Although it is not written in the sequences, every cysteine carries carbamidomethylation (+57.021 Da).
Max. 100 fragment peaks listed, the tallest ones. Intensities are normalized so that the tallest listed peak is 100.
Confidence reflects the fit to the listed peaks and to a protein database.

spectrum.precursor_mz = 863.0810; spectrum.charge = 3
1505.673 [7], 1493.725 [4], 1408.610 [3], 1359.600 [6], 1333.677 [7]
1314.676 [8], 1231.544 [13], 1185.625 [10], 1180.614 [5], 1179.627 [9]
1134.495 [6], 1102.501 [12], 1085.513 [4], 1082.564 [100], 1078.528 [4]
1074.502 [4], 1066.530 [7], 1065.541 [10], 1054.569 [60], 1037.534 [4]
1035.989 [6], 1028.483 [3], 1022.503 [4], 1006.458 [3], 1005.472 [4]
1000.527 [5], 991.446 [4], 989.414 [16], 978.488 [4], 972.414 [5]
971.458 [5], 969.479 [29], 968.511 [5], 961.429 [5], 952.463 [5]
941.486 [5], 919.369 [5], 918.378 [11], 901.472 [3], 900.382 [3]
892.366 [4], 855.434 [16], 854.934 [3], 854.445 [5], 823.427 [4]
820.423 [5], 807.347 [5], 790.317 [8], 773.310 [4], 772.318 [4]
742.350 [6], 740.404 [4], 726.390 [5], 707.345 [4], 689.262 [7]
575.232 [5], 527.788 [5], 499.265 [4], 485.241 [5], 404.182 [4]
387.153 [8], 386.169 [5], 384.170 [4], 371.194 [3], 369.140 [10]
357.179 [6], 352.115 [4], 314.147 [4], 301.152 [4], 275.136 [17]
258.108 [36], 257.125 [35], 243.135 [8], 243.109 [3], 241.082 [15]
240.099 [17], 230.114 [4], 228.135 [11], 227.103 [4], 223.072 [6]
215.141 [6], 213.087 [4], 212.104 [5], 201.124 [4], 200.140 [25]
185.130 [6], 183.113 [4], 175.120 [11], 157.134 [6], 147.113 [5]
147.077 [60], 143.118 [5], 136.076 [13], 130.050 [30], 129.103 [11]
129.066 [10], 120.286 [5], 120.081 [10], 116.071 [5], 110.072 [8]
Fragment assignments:
147.077,y1
275.136,y2
404.182,y3
1408.610,y12
1505.673,y13
228.135,b2
357.179,b3
740.404,b6
855.434,b7
969.479,b8
485.241,b8++
1082.564,b9
1179.627,b10
1333.677,b12
1493.725,b13
1035.989,b18++
129.066,y1-H2O
130.050,y1-NH3
257.125,y2-H2O
258.108,y2-NH3
386.169,y3-H2O
387.153,y3-NH3
952.463,b8-NH3
1065.541,b9-NH3
200.140,a2
941.486,a8
1054.569,a9
157.134,int AL-CO
185.130,int AL
212.104,int TQ-H2O
215.141,int LE-CO
230.114,int TQ
243.135,int LE
301.152,int TQA
371.194,int LEQ
499.265,int NIRD
575.232,int PPGCY
136.076,imm Y
Matches:
  NLENIRDNLPPGCYNTQALEQQ [0.99]
Mods: only the fixed ones
Chemical formula: C108H171N33O39S
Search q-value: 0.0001
Taxon: Homo sapiens
Neutral mass: 2586.221 Da

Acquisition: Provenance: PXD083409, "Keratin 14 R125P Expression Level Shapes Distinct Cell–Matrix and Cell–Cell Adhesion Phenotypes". The material is from Homo sapiens. Sample conditions: material: integrin adhesion complexes from keratinocytes; time: 72 h culture; extract: DTBP-crosslinked integrin adhesion complex isolation, in-gel trypsin digestion. The proteins had been digested by trypsin. Instrument = Q Exactive HF.